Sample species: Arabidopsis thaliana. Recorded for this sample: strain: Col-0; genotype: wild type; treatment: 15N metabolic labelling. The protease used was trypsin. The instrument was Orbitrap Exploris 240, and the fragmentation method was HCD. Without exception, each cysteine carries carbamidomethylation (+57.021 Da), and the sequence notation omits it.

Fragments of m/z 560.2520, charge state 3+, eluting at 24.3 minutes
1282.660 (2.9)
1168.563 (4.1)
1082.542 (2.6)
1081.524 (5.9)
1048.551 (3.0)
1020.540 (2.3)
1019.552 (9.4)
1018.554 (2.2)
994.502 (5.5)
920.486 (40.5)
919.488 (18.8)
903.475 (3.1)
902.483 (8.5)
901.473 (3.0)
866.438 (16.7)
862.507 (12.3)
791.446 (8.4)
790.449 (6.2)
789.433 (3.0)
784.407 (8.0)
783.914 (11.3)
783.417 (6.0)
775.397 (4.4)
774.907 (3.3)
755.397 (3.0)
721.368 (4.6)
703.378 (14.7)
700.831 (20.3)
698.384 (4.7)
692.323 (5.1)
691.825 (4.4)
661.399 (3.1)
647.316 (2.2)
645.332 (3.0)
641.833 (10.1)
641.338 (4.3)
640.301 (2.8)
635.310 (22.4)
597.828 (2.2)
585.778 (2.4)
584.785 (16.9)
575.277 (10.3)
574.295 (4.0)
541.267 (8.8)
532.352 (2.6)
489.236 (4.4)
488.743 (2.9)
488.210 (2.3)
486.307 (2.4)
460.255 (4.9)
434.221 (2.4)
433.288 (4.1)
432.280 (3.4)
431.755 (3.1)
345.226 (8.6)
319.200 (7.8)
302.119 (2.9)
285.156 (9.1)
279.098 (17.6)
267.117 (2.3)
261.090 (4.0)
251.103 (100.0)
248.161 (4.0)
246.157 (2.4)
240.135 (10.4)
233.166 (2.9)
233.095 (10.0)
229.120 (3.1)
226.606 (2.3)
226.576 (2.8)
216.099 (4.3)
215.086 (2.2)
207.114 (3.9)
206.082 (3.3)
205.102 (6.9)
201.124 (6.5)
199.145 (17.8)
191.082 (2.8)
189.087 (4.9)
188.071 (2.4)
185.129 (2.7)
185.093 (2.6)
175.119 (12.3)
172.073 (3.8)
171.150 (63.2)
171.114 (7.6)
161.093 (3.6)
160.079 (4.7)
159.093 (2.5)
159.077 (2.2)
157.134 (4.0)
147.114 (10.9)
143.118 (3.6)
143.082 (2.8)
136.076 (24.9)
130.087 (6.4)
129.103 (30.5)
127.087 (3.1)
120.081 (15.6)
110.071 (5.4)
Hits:
  DYMTSSQYKDDVAR 99%
Calculated mass: 1677.7305 Da; Precursor error: +2.2 ppm; Backbone bonds with an ion: 12 of 13; From protein: (thale cress) hypothetical protein (AXX17_At1g03340, A0A178WEF3); Location: 83-96; Species: Arabidopsis thaliana; Order taken from the database: D1-Y2
Fragment assignments:
136.076 → immonium Y
175.119 → y1
246.157 → y2
251.103 → a2
261.090 → b2-18
279.098 → b2
345.226 → y3
460.255 → y4
488.743 → y8-18^2
489.236 → y8-17^2
541.267 → y9^2
575.277 → y5
584.785 → y10^2
635.310 → y11^2
691.825 → y12-18^2
692.323 → y12-17^2
700.831 → y12^2
703.378 → y6
866.438 → y7
994.502 → y8
1081.524 → y9
1168.563 → y10